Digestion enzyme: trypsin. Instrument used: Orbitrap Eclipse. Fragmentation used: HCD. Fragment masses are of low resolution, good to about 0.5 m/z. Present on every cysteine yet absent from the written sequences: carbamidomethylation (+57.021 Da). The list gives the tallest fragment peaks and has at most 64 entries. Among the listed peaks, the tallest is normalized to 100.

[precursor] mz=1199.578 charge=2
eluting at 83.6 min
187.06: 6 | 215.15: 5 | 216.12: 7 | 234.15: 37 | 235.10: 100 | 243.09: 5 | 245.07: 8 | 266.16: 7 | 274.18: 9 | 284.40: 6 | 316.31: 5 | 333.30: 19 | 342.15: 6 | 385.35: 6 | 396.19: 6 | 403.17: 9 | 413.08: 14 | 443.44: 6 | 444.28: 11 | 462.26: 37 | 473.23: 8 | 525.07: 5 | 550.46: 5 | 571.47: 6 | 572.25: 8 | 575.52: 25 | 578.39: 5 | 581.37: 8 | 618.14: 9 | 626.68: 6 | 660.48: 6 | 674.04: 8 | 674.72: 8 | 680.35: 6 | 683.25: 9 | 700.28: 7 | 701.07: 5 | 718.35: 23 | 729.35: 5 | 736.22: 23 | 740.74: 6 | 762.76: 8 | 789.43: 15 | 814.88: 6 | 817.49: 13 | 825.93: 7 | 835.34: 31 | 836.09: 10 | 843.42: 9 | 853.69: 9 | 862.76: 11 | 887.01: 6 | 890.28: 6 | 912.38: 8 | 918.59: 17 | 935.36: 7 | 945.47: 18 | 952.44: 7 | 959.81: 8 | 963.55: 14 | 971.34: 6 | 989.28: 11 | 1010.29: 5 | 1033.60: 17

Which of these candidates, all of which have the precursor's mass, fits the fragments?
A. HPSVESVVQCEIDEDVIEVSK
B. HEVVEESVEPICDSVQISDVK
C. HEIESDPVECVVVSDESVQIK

Choice A, HPSVESVVQCEIDEDVIEVSK. The number of matched b and y ions is 20 for A, 3 for B and 2 for C.

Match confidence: 0.99
Fragment assignments:
| m/z | ion |
|---|---|
| 216.12 | y2-H2O |
| 234.15 | y2 |
| 235.10 | b2 |
| 316.31 | y3-NH3 |
| 333.30 | y3 |
| 403.17 | b4-H2O |
| 444.28 | y4-H2O |
| 462.26 | y4 |
| 550.46 | b5 |
| 575.52 | y5 |
| 718.35 | b7-H2O or y12²⁺ |
| 736.22 | b7 |
| 789.43 | y7 |
| 817.49 | b8-H2O |
| 835.34 | b8 |
| 918.59 | y8 |
| 935.36 | a9 |
| 945.47 | b9-H2O |
| 963.55 | b9 |
| 1033.60 | y9 |